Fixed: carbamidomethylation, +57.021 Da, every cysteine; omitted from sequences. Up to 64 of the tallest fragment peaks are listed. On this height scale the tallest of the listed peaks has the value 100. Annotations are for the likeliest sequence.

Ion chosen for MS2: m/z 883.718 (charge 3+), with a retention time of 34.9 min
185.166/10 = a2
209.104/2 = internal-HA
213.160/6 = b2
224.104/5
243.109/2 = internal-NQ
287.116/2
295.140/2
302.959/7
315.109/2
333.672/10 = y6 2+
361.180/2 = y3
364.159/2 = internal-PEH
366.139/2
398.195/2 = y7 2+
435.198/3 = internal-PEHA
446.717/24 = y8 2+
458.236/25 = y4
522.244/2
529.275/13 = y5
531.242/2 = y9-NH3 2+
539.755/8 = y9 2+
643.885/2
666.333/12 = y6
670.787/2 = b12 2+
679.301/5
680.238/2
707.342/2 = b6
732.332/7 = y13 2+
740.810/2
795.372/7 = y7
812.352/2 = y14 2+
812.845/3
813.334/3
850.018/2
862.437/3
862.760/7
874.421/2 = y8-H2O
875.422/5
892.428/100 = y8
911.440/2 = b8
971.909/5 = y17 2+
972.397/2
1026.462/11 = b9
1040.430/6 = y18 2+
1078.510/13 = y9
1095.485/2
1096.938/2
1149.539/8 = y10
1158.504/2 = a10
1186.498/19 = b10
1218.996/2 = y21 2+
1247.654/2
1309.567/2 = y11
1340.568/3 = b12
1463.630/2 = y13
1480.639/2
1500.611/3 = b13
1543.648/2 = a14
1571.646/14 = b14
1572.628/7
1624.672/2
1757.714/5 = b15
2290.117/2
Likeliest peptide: LVNQDHGFDCPGCAWPEHAPGER
Reliability: 99%
Next best: none found
Mods: only the fixed ones | Chemical formula: C113H161N35O36S2 | Monoisotopic mass: 2648.1285 Da | Explained intensity: 82% | Backbone bonds with an ion: 15 of 22 | Source protein: Formate dehydrogenase (C-terminal) (FRAAL2445, Q0RN02) | Taxon: Frankia alni | Observed mass: 2648.132 Da | Order not shown by the fragments: L1-V2, N3-D5, G7-F8, P11-G12, G21-R23

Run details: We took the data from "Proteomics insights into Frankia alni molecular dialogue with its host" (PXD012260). The sample analysed here came from Frankia alni ACN14a. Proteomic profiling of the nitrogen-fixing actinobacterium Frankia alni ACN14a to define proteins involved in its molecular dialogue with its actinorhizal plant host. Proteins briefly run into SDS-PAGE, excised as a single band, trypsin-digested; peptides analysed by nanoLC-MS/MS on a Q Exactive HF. Recorded for this sample: strain: ACN14a. Protease: trypsin.